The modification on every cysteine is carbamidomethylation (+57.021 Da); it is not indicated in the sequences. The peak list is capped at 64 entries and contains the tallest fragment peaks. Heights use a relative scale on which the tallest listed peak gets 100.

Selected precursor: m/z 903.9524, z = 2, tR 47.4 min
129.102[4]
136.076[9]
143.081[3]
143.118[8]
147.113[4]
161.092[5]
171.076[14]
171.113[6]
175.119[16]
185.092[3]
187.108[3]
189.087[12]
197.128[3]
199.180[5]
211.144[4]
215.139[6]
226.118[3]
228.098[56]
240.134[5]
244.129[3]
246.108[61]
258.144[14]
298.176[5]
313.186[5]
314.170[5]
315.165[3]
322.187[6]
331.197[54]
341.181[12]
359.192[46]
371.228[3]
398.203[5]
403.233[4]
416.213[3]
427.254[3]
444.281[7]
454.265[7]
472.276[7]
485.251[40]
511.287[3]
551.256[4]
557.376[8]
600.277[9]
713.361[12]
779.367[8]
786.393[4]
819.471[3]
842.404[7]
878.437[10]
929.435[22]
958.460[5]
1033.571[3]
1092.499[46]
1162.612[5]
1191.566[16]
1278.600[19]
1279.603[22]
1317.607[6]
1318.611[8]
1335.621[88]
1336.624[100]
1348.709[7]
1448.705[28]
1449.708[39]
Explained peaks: 175.12 y1; 322.19 y2; 485.25 y3; 600.28 y4; 713.36 y5; 842.40 y6; 929.44 y7; 1092.50 y8; 1191.57 y9; 1278.60 y10; 1335.62 y11; 1448.71 y12; 189.09 b2; 246.11 b3; 359.19 b4; 472.28 b5; 1317.61 y11-H2O; 171.08 b2-H2O; 228.10 b3-H2O; 341.18 b4-H2O; 454.27 b5-H2O; 511.29 b6-H2O; 161.09 a2; 331.20 a4; 444.28 a5; 143.12 internal GL-CO; 171.11 internal GL; 187.11 internal SV; 226.12 internal GSV-H2O; 240.13 internal SGL-H2O; 244.13 internal GSV; 258.14 internal SGL; 371.23 internal SGLI; 136.08 immonium Y; 1279.60 y10 13C; 1318.61 y11-H2O 13C; 1336.62 y11 13C; 1449.71 y12 13C
Likeliest peptide: TSGLIGSVYSEIDYFR - 99%
Elemental formula: C82H123N19O27 | Calculated mass: 1805.8836 Da | Precursor error: +3.7 ppm | Matched intensity: 87% | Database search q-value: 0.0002 | From protein: Methyl-coenzyme M reductase II subunit beta (mrtB, P21111) | Location: 411-426

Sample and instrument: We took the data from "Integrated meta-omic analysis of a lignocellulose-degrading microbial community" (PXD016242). The digest was prepared with trypsin. For these measurements the instrument was Q Exactive and fragmentation was done by HCD.